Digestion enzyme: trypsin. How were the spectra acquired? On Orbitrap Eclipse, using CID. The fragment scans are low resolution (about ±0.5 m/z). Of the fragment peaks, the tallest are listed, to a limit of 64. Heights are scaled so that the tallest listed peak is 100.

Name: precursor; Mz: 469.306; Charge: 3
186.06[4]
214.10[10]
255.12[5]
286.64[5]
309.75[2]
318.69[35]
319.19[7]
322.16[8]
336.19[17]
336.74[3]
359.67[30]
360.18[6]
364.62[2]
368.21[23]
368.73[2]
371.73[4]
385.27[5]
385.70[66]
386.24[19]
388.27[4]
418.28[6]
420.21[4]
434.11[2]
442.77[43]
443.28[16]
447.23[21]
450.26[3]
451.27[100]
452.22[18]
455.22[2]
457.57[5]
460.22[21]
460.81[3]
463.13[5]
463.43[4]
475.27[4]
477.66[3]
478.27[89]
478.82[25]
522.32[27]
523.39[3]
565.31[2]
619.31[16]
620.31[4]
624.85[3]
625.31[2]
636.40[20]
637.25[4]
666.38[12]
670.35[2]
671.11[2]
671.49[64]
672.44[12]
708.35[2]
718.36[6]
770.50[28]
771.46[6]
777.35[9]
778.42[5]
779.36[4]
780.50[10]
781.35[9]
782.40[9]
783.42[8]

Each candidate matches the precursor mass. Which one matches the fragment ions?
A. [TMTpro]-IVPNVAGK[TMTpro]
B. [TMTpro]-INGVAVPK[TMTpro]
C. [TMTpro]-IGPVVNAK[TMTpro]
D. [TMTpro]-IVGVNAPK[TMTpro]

Which one? C, [TMTpro]-IGPVVNAK[TMTpro]. In terms of matched b and y ions, the counts are 3 for A, 4 for B, 9 for C and 4 for D.

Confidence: 0.99
Fragment annotation: y3++ (318.69), b4++ (336.19), y4++ (368.21), b5++ (385.70), b1 (418.28), b6++ (442.77), a2 (447.23), y1 (451.27), y1 isotope (452.22), b2 (475.27), b7++ (478.27), y2 (522.32), y2 isotope (523.39), y3-NH3 (619.31), y3-NH3 isotope (620.31), y3 (636.40), y3 isotope (637.25), b4 (671.49), b4 isotope (672.44), b5 (770.50), b5 isotope (771.46)